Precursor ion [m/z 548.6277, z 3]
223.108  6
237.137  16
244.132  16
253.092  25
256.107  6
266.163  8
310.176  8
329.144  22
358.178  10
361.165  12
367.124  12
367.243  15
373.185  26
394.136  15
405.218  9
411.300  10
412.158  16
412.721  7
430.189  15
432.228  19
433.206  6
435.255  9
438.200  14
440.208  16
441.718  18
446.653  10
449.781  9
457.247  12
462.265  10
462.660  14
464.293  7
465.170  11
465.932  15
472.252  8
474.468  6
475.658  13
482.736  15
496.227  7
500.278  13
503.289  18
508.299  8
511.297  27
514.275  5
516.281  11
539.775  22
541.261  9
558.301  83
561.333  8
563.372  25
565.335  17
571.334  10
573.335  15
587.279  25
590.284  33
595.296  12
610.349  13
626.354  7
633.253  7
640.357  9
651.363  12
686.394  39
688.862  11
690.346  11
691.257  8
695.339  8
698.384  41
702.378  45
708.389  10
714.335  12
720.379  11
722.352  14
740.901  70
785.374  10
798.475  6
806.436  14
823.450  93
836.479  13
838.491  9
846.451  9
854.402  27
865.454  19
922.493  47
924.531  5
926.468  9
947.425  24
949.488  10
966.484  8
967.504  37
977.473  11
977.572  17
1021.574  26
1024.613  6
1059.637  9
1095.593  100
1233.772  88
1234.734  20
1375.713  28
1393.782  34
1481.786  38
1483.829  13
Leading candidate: YSC[Carbamidomethyl]IVVVHKPNTAR (99%)
Modifications: carbamidomethylation on C3
Chemical formula: C72H118N22O20S
Monoisotopic mass: 1642.8613 Da
Explained intensity: 22%
Bond coverage: 7 of 13
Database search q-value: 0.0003
Observed mass: 1642.861 Da
Order not fixed by the main ion series: C3-V5, P10-R14
Assigned peaks:
* 223.11 = a2
* 464.29 = internal VVHK
* 511.30 = y9(2+)
* 558.30 = y5
* 686.39 = y6
* 722.35 = b6
* 740.90 = y13(2+)
* 806.44 = y7-NH3
* 823.45 = y7
* 1021.57 = y9
* 1393.78 = y12

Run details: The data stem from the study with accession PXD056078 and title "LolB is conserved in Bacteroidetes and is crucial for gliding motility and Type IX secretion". The material is from Flavobacterium johnsoniae. The digestion used trypsin. Which instrument? timsTOF Pro.